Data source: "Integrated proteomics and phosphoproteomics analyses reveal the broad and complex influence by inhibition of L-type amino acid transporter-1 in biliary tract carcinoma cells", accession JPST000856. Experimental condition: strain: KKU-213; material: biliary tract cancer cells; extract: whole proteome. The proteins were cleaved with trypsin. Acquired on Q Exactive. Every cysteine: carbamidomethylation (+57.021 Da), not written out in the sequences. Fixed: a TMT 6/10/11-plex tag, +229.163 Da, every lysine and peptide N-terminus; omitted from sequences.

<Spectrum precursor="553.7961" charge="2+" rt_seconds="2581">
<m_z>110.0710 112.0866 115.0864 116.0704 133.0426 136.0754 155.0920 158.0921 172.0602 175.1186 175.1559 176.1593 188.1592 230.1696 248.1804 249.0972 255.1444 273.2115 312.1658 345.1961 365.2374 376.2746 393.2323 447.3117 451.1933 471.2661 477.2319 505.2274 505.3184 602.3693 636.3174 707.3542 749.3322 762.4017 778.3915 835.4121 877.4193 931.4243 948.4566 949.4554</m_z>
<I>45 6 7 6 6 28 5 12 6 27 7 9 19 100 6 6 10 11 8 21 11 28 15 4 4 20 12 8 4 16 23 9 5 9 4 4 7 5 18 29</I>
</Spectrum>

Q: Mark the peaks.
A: 175.1186: y1 +R, 471.2661: y5, 393.2323: b1 +Y, 636.3174: b3 +QD, 707.3542: b4 +A, 778.3915: b5 +A, 835.4121: b6 +G, 158.0921: y1-NH3, 255.1444: y2-NH3, 312.1658: y3-NH3, 365.2374: a1, 112.0866: imm. R-NH3, 136.0754: imm. Y, 230.1696: tag ion

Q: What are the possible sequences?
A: YQDAAGPR
How sure: fairly high

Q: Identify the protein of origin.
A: SCAN domain-containing protein 1 (SCAND1, P57086), residues 116 to 123.

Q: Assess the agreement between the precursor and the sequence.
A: Using the theoretical m/z of 553.7932, one obtains an error of +5.2 ppm.

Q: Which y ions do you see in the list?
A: y1 and y5.

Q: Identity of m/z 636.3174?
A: The m/z 636.3174 peak is b3, meaning the first 3 residues (YQD), charge 1+.